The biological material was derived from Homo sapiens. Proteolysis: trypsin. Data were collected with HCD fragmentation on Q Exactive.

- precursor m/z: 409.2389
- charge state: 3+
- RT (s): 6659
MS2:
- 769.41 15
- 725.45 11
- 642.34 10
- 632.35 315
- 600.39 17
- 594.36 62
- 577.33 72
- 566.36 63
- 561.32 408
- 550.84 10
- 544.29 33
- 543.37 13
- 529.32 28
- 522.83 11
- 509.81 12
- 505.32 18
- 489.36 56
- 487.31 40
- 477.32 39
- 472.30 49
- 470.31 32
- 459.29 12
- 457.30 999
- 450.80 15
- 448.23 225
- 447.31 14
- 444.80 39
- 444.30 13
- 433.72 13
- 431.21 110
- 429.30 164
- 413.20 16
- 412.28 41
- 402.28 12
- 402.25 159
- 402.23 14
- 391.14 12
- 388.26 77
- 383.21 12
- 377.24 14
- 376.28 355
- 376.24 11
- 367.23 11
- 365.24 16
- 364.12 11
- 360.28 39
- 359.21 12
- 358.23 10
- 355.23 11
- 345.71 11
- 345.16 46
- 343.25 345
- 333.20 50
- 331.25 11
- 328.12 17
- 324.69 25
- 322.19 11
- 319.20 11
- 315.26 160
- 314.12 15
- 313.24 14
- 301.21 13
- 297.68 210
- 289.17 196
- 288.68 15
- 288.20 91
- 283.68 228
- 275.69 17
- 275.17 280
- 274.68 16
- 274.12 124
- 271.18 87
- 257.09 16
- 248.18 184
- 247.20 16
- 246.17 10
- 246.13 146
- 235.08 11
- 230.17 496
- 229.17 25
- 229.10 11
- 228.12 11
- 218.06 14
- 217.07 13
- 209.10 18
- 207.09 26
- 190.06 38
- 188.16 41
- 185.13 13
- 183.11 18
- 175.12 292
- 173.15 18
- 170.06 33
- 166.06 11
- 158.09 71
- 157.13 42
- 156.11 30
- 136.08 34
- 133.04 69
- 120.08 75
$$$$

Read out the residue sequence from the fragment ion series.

At charge 3+, a precursor m/z of 409.2389 gives a neutral mass of 1224.695 Da.

Reading the y ions from the C-terminus, with water plus a proton (19.018) as the start:
y1 175.12: +156.10 = R
y2 288.20: +113.08 = L/I
y3 448.23: +160.03 = C(+57.02)
y4 561.32: +113.09 = L/I
y5 632.35: +71.03 = A
y6 769.41: +137.06 = H
The whole peptide (MH+) lies 456.29 above the last y ion, matching a gap that may be A + R, or L/I + N, or Q + V, after taking off the terminal +229.16 (this step gives no order)

b ladder from the N-terminus, baseline proton = 1.007:
b1 343.25: +342.24 = L/I with the terminal +229.16
b2 457.30: +114.05 = N
b3 594.36: +137.06 = H

With a calculated mass of 1224.696 Da, (tmt)-LNHALC(cam)LR is the matched peptide. Telling L from I takes more than these masses.

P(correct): 0.99
What each peak is: b(2) = 457.30, whole tag = 230.17, y(4) = 561.32, b(1) = 343.25, y(5) = 632.35, y(1) = 175.12, y(3) = 448.23, b(3)²⁺ = 297.68, b(3)-NH3²⁺ = 289.17, a(2) = 429.30, a(1) = 315.26, LC(cam)-CO internal = 246.13, LC(cam) internal = 274.12, y(3)-NH3 = 431.21, y(2) = 288.20, y(2)-NH3 = 271.18, b(3)-NH3 = 577.33, y(1)-NH3 = 158.09, imm. C(cam) = 133.04, a(3) = 566.36, b(3) = 594.36, b(4)²⁺ = 333.20, ALC(cam) internal = 345.16, AL-CO internal = 157.13, y(4)-NH3 = 544.29, b(4)-NH3²⁺ = 324.69, HA internal = 209.10, b(3)-H2O²⁺ = 288.68, y(6) = 769.41, y(7)-NH3²⁺ = 433.72, AL internal = 185.13, HAL internal = 322.19